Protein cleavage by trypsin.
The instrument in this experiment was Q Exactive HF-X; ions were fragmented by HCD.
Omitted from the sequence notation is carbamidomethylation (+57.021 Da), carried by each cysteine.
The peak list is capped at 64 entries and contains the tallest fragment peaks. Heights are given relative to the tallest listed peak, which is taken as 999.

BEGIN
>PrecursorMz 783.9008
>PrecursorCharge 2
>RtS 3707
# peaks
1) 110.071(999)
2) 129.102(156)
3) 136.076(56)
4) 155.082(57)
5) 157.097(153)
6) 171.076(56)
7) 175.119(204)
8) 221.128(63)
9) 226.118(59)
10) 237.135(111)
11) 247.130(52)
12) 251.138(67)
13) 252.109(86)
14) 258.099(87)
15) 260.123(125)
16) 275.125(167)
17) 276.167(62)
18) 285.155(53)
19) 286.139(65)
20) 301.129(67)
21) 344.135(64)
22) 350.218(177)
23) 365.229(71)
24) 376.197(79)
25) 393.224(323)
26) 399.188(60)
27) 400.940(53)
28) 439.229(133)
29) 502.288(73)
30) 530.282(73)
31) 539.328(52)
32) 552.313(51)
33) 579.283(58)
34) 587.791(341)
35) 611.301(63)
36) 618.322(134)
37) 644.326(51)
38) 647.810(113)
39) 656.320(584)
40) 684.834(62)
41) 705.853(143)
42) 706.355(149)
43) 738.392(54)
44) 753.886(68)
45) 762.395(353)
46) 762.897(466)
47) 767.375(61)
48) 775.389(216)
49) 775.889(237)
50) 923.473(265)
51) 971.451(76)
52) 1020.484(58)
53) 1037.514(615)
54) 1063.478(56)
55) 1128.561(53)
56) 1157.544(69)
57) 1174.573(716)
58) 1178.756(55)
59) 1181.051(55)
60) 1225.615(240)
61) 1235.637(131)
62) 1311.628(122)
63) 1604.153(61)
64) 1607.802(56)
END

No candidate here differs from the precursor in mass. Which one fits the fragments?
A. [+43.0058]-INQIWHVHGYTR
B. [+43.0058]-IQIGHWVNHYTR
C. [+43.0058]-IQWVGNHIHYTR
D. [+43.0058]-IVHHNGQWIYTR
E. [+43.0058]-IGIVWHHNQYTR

D fits best.

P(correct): 0.85
Fragment ions:
110.071  Imm-H
129.102  a1
136.076  Imm-Y
157.097  b1
175.119  y1
237.135  internal VH
247.130  internal HH-CO
252.109  internal HN
275.125  internal HH
276.167  y2
365.229  a3
393.224  b3
439.229  y3
502.288  a4
530.282  b4
552.313  y4
579.283  y9-NH3^2+
587.791  y9^2+
644.326  b5
647.810  y10-NH3^2+
656.320  y10^2+
705.853  y11^2+
706.355  y11^2+ iso1
738.392  y5
775.389  precursor-NH3^2+
775.889  precursor-NH3^2+ iso1
923.473  y7
1020.484  y8-NH3
1037.514  y8
1128.561  b9
1157.544  y9-NH3
1174.573  y9
1311.628  y10